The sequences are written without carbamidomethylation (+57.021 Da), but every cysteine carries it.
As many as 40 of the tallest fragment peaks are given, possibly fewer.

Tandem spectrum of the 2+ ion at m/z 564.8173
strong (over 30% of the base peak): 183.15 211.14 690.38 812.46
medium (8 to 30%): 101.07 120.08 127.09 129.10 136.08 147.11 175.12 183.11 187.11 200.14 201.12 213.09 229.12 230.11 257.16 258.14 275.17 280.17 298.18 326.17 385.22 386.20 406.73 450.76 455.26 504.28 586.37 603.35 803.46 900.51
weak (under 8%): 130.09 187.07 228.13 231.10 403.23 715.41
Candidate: LDPLSVTQQK (prob. 99%)
Modifications: none | Molecular formula: C49H85N13O17 | Calculated monoisotopic mass: 1127.6186 Da | Mass error: +1.2 ppm | Explained intensity: 71% | Termini: one end was not made by the enzyme
Peak labels:
101.07 → Q immonium
129.10 → y1-H2O
130.09 → y1-NH3
147.11 → y1
183.15 → PL-CO internal
187.11 → SV internal
201.12 → a2
211.14 → PL internal
213.09 → DP internal
229.12 → b2
230.11 → TQ internal
257.16 → y2-H2O
258.14 → y2-NH3
275.17 → y2
298.18 → a3
326.17 → b3
385.22 → y3-H2O
386.20 → y3-NH3
403.23 → y3
450.76 → y8++
504.28 → y4
603.35 → y5
690.38 → y6
803.46 → y7
900.51 → y8

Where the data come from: Species of origin: Synechococcus elongatus PCC 7942 = FACHB-805. The study examines how thylakoid membranes and photosynthetic complexes are formed in the cyanobacterium Synechococcus elongatus PCC 7942. Thylakoid biogenesis was modulated by light: cultures were grown 14 days under growth light or high light, then the high-light culture was moved to low light for 5 days. Thylakoid membrane proteomes were compared across these stages by label-free quantification. Sample conditions: strain: PCC 7942; material: isolated thylakoid membranes; genotype: wild type; medium: BG11; treatment: growth light (40 µmol photons m-2 s-1); time: 14 days. Protein digestion was performed with trypsin. Note that the instrument was Q Exactive.